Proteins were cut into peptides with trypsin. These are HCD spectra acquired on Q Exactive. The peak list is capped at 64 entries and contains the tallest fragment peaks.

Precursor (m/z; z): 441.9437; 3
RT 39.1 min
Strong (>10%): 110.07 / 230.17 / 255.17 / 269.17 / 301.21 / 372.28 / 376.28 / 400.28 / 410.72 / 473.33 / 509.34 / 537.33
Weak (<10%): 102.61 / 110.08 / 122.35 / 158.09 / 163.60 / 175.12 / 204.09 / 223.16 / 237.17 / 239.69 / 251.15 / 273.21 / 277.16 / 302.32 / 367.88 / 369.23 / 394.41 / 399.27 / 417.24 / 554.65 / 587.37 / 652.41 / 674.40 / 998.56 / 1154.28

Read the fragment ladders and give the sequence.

With m/z 441.9437 and charge 3+, the precursor has a neutral mass of 1322.809 Da.

Here is the y series, read from the C-terminus and starting from water plus a proton (19.018):
y1 376.28: +357.26 = K(+229.16)
y2 473.33: +97.05 = P
y3 587.37: +114.04 = N
y4 674.40: +87.03 = S
Remaining mass between the last y ion and MH+: 649.42 = a gap, left open

b ions read from the N-terminal end; the starting point is a proton (1.007):
b1 301.21: +300.20 = A with the terminal +229.16
b2 400.28: +99.07 = V
b3 537.33: +137.05 = H

Given the precursor mass, the b ion at 537.33 and the y ion at 674.40 break bonds that are 113.09 apart: L/I

Record: peptide [+229.1629]-AVHISNPK[+229.1629], matched; mass 1322.808 Da, calculated. The masses do not tell L from I, so that choice is not read from the ladders.

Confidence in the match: 99%
Ion assignments: 110.07 (immonium H); 223.16 (int. HI-CO); 230.17 (cleaved tag); 237.17 (y(2)++); 251.15 (int. HI); 269.17 (b(3)++); 273.21 (a(1)); 301.21 (b(1)); 369.23 (b(5)++); 372.28 (a(2)); 376.28 (y(1)); 400.28 (b(2)); 473.33 (y(2)); 509.34 (a(3)); 537.33 (b(3)); 587.37 (y(3)); 674.40 (y(4))